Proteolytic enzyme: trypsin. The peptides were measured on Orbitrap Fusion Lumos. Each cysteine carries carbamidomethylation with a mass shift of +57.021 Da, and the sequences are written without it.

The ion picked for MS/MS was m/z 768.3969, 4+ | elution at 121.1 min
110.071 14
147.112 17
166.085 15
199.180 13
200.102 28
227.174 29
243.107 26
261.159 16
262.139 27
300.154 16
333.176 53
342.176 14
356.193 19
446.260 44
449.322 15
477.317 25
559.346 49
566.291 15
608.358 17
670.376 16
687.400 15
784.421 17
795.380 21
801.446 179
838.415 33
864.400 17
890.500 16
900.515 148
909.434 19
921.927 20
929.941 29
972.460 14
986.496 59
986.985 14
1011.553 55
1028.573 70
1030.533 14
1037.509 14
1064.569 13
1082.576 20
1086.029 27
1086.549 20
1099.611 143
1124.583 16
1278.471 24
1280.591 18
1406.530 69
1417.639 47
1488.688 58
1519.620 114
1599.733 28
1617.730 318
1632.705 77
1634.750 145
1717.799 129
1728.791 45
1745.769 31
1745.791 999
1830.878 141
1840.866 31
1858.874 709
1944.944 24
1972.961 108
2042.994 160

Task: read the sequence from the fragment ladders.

Given a precursor m/z of 768.3969 and a charge of 4+, the neutral mass equals 3069.558 Da.

y series, read from the C-terminus, beginning at water plus a proton (19.018):
y1 147.112: +128.094 = K
y2 262.139: +115.027 = D
y3 333.176: +71.037 = A
y4 446.260: +113.084 = L/I
y5 559.346: +113.086 = L/I
y6 687.400: +128.054 = Q
y7 801.446: +114.046 = N
y8 900.515: +99.069 = V
y9 1028.573: +128.058 = Q
y10 1099.611: +71.038 = A
Last y ion to whole peptide (MH+): 1970.95 = a stretch that the mass alone does not identify

b series (read from the N-terminus; start 1.007, a proton):
b2 227.174: +226.167 = tentatively L/I + L/I
b4 477.317: +250.143 = a mass that would fit H + L/I
b5 608.358: +131.041 = M
b7 838.415: +230.057 = tentatively D + D
b9 1037.509: +199.094 = a mass that would fit A + Q
b11 1280.591: +243.082 = a mass that would fit D + Q, or E + N, or G + W
b12 1417.639: +137.048 = H
b13 1488.688: +71.049 = A
b14 1617.730: +129.042 = E
b15 1745.791: +128.061 = Q
b16 1858.874: +113.083 = L/I
b18 2042.994: +184.120 = a mass that would fit A + L/I

Joining the ladders at b 1858.874 and y 1099.611: 113.09 = L/I

Partial sequence: <gap 226.167><gap 250.143>M<gap 230.057><gap 199.094><gap 243.082>HAEQLLAQVNQLLADK. L = Leu or Ile.

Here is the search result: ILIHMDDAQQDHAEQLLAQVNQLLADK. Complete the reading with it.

IL accounts for the 226.167 gap (calc. 226.168).
IH accounts for the 250.143 gap (calc. 250.143).
DD accounts for the 230.057 gap (calc. 230.054).
AQ accounts for the 199.094 gap (calc. 199.096).
QD accounts for the 243.082 gap (calc. 243.086).
Total: 3069.555 Da calculated, 3069.558 Da from the precursor.

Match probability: 0.99
Interpreted peaks:
y1	147.112
y2	262.139
y3	333.176
y4	446.260
y5	559.346
y6	687.400
y7	801.446
y8	900.515
y9	1028.573
y10	1099.611
b2	227.174
b4	477.317
b5	608.358
b7	838.415
b9	1037.509
b11	1280.591
b12	1417.639
b13	1488.688
b14	1617.730
b15	1745.791
b16	1858.874
b16^2	929.941
b18	2042.994
b19^2	1086.029
y6-17	670.376
y7-17	784.421
y9-17	1011.553
y10-17	1082.576
b14-18	1599.733
b15-18^2	864.400
b16-18	1840.866
a2	199.180
a4	449.322
a15	1717.799
a16	1830.878
int(AQ)	200.102
int(NQ)	243.107
int(LAD)	300.154
int(QVN)	342.176
int(NQL)	356.193
immonium H	110.071